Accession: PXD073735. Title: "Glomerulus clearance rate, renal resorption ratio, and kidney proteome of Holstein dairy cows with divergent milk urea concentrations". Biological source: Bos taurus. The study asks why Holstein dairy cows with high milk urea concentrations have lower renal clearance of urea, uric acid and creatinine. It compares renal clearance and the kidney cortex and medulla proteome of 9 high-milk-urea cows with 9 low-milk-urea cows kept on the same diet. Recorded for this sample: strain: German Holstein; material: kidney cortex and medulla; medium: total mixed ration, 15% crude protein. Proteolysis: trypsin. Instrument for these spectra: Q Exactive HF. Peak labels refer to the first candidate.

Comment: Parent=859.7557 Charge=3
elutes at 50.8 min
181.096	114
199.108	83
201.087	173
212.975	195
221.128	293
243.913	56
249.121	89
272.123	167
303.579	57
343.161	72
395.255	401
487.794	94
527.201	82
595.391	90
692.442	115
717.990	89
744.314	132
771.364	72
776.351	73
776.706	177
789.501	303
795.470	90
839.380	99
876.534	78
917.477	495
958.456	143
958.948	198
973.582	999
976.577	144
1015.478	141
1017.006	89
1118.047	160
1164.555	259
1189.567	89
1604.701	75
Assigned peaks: 595.391 y5 | 692.442 y6 +P | 789.501 y7 +P | 395.255 y7++ | 876.534 y8 +S | 973.582 y9 +P | 917.477 y19++ | 1017.006 y21++ +AQ | 1118.047 y23++ +SD | 201.087 b2 +AE | 272.123 b3 +A | 343.161 b4 +A | 744.314 b8 | 1604.701 b18 | 527.201 b6-H2O
Potential peptides:
1. AEAASDAQPSAASEGPAAPSPPPPLLR + a sodium ion in place of a proton (+21.982 Da) (site open)	uncertain